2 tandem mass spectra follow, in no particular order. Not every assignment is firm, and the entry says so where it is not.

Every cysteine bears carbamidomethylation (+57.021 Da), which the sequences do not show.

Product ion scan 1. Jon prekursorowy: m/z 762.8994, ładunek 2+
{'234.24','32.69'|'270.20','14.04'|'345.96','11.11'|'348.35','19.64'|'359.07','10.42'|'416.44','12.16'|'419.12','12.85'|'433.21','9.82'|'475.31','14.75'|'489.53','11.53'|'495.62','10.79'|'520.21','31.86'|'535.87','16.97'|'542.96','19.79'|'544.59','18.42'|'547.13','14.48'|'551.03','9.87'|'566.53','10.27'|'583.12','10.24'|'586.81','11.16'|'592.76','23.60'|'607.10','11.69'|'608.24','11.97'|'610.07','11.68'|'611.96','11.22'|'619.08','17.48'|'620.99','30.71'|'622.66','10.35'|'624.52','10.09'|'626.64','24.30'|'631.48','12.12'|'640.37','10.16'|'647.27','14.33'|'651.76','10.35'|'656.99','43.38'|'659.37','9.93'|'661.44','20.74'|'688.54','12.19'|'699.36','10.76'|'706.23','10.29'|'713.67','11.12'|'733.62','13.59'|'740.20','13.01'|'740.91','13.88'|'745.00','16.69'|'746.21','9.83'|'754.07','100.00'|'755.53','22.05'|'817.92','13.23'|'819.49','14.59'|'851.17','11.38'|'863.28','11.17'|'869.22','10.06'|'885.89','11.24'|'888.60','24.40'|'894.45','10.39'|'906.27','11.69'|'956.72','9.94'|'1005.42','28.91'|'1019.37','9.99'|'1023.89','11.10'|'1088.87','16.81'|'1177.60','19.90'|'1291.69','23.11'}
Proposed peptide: unassigned

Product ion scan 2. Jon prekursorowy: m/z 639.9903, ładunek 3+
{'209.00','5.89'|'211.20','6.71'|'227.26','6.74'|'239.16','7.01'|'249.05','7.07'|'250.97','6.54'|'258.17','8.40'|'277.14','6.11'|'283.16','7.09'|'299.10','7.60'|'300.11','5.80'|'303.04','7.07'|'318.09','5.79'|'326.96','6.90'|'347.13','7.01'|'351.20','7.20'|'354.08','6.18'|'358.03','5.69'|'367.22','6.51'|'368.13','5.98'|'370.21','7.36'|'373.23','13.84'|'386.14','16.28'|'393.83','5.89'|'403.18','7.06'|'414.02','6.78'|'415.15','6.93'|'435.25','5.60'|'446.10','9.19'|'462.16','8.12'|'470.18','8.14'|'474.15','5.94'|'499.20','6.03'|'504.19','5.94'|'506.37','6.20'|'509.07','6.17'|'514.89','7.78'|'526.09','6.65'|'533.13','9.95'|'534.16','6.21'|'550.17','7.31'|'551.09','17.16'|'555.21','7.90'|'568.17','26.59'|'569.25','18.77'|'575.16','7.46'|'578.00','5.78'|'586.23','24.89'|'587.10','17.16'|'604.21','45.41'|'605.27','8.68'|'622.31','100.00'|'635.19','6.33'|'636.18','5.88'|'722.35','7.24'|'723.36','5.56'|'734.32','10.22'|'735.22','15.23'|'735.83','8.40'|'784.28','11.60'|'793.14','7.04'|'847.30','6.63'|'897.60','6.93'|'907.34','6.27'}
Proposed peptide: unknown

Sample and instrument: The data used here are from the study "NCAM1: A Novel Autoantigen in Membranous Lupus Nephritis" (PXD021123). In terms of species, the sample is from Homo sapiens. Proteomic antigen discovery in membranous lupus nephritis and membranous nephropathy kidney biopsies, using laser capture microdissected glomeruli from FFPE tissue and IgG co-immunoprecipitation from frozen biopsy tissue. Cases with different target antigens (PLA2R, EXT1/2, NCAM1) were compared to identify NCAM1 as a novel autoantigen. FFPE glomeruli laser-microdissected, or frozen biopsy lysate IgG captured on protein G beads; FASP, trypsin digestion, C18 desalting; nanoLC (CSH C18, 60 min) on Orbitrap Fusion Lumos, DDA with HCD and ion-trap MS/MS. The digesting enzyme was trypsin. Tandem mass spectra were obtained on Orbitrap Fusion Lumos. Fragment m/z values are accurate only to about 0.5.